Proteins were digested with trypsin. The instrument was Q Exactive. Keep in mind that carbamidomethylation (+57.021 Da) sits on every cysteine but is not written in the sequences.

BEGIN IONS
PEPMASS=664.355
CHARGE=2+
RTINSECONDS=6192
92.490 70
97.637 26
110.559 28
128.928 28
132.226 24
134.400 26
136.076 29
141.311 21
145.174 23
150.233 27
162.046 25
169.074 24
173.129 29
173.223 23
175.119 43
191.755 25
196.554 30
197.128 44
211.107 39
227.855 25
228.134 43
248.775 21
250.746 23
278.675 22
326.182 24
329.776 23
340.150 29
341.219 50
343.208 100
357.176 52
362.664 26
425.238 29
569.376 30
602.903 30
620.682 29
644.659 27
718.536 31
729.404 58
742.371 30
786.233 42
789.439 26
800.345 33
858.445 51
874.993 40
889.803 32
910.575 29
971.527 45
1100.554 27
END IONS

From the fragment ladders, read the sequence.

The 2+ precursor at m/z 664.355 corresponds to a neutral mass of 1326.695 Da.

y series, read from the C-terminus, starting from water plus a proton (19.018):
y1 175.119: +156.101 = R
y3 343.208: +168.089 = a gap that fits A + P (order open)
y5 569.376: +226.168 = perhaps L/I + L/I
y6 729.404: +160.028 = C(+57.02)
y7 858.445: +129.041 = E
y8 971.527: +113.082 = L/I
MH+ - last y ion: 356.18 = an open gap

b ladder as read from the N-terminus, with a proton (1.007) as the base:
b2 228.134: +227.127 = a gap that fits A + R, or L/I + N, or Q + V (order open)
b3 357.176: +129.042 = E

What the steps support is <227.127>ELEC<226.168><168.089>R; they leave the rest open. Any L could be I.

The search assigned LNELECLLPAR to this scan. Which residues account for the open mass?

227.127: LN, 227.127 by calculation
226.168: LL, 226.168 by calculation
168.089: PA, 168.090 by calculation
Total: 1326.697 Da calculated, 1326.695 Da from the precursor.

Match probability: 0.99
Peak identities: 175.119 -> y1 | 343.208 -> y3 | 569.376 -> y5 | 729.404 -> y6 | 858.445 -> y7 | 971.527 -> y8 | 228.134 -> b2 | 357.176 -> b3 | 326.182 -> y3-NH3 | 211.107 -> b2-NH3 | 340.150 -> b3-NH3